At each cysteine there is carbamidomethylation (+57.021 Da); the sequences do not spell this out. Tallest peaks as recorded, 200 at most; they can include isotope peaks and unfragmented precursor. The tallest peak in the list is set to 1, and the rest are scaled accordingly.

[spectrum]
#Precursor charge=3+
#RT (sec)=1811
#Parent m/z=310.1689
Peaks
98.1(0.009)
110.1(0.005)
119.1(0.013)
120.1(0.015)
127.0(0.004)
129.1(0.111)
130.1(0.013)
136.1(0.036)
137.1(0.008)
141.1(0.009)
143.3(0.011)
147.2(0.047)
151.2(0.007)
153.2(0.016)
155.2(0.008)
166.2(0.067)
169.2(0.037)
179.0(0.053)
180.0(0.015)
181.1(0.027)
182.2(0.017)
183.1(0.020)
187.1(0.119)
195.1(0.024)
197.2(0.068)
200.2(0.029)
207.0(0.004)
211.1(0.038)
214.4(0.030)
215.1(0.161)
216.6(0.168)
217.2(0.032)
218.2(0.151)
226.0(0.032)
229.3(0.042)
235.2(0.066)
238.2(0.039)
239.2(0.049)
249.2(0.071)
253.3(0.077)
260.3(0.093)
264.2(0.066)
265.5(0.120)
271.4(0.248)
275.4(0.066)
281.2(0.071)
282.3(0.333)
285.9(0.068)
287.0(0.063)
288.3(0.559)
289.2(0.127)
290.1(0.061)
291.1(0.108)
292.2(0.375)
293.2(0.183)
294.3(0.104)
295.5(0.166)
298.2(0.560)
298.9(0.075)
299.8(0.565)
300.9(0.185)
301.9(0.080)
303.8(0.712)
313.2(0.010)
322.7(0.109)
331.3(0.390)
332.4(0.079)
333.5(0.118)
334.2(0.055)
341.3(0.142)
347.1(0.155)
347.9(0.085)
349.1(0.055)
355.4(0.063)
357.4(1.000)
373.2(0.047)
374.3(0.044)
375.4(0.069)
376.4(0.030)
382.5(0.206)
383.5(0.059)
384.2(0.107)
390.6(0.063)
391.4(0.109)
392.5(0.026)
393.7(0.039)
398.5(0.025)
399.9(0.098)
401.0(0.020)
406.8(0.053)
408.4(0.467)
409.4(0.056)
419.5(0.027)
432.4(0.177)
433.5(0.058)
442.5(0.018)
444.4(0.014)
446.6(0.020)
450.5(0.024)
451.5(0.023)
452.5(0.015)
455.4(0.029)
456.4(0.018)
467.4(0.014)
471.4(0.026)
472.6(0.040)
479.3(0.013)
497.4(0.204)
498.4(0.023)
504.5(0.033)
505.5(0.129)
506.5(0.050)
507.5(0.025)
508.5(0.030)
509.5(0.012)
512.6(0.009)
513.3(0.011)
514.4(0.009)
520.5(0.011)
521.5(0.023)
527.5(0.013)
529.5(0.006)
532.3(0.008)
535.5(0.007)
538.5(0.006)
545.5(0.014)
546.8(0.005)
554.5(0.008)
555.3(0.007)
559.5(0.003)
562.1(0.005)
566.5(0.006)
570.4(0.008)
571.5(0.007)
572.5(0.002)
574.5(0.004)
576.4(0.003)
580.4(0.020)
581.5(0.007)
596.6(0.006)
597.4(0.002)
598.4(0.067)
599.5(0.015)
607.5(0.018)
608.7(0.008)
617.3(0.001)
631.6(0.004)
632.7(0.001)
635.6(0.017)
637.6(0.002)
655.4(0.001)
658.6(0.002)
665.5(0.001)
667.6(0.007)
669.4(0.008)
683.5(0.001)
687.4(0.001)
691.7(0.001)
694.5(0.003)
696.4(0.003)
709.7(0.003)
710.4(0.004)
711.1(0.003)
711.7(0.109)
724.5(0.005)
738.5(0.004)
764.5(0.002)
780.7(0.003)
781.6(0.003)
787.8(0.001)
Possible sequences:
#1 DHMITLAK | 0.99
Elemental formula: C40H69N11O12S
Monoisotopic mass: 927.4848 Da
Error: +0.1 ppm
Intensity explained: 17%
Cleavages seen: 6 of 7
Measured neutral mass: 927.485 Da
Peptide ends: one end was not made by the enzyme
Order taken from the database: D1-H2
Peak annotations:
  147.2 y1+
  218.2 y2+
  331.3 y3+
  432.4 y4+
  216.6 y4++
  253.3 b2+
  384.2 b3+
  497.4 b4+
  598.4 b5+
  299.8 b5++
  433.5 y4+ iso1
  498.4 b4+ iso1
  599.5 b5+ iso1

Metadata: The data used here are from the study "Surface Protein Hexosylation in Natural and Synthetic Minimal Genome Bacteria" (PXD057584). The study covers Mycoplasmoides genitalium G37 and Mycoplasma mycoides subsp. capri str. GM12. Recorded for this sample: strain: JCVI-Syn3A; material: membrane-enriched cell fraction; genotype: synthetic minimal genome; medium: SP4 medium with 3 mg/mL maltose; time: stationary phase; extract: trypsin/Lys-C digest, C18 cleanup. Enzyme: trypsin. Spectra from LTQ Orbitrap Velos Pro. Fragment m/z values are accurate only to about 0.5.